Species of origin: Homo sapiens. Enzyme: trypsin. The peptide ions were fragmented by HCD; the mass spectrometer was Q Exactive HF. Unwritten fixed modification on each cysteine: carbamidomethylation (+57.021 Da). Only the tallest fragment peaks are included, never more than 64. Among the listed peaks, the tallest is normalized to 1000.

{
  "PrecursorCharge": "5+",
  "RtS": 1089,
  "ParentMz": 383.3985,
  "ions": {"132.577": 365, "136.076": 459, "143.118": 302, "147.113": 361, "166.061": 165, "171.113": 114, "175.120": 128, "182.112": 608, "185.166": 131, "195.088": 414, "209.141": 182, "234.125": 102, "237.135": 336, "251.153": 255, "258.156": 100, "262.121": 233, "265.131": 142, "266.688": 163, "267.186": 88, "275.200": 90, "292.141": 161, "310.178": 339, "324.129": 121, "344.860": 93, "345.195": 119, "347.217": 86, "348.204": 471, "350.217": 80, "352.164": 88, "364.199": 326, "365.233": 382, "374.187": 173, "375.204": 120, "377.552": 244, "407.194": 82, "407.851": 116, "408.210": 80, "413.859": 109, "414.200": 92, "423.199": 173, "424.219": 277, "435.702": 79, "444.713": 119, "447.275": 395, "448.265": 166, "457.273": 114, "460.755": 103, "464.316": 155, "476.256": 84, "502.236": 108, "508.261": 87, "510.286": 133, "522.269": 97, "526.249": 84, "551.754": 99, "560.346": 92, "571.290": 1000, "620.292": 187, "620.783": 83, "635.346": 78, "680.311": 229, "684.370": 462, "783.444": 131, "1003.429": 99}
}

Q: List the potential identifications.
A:
1. HGPVGLLHVDAHTDTTDK	98%

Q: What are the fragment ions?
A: y1 (147.11) | b2 (195.09) | b3 (292.14) | y11^3 (413.86) | y8-H2O^2 (435.70) | y8^2 (444.71) | y14^3 (508.26) | y10^2 (551.75) | y11^2 (620.29) | y6 (680.31) | y9 (1003.43)

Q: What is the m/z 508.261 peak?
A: The annotation at m/z 508.261 is y14^3, which stands for the last 14 residues (GLLHVDAHTDTTDK), charge 3+.

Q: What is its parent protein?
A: Guanidino acid hydrolase, mitochondrial (AGMAT, Q9BSE5), residues 176 to 193.